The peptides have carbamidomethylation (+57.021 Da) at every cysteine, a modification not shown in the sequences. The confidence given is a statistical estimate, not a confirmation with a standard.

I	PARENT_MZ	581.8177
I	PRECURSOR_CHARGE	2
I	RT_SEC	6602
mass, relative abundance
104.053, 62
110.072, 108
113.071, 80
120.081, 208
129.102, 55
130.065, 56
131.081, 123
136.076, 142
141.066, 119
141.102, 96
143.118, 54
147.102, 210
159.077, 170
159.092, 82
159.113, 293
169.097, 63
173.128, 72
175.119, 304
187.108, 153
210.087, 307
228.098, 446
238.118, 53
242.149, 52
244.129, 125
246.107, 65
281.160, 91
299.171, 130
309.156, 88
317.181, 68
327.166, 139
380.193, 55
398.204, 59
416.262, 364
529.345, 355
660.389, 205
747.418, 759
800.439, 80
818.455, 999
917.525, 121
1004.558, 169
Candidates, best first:
* GTSVASMLGALR (99%)
Calculated monoisotopic mass: 1161.6176 Da; Mass error: +2.8 ppm; Explained intensity: 71%; Bonds covered: 8 of 11; Taxon: Chlamydomonas reinhardtii; Precursor neutral mass: 1161.621 Da
Fragment matches:
imm. M 104.053
a2 131.081
b2-H2O 141.066
b2 159.077
internal SV-CO 159.113
internal SV-H2O 169.097
y1 175.119
internal SV 187.108
b3-H2O 228.098
internal LGA 242.149
b3 246.107
b4-H2O 327.166
b5-H2O 398.204
y4 416.262
y5 529.345
y6 660.389
y7 747.418
y8-H2O 800.439
y8 818.455
y9 917.525
y10 1004.558

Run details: The sample was prepared from Chlamydomonas reinhardtii. The sample: strain: 21gr (CC-1690, mt+); genotype: wild type; material: cilia. enzyme=trypsin. Acquired on Q Exactive HF with HCD.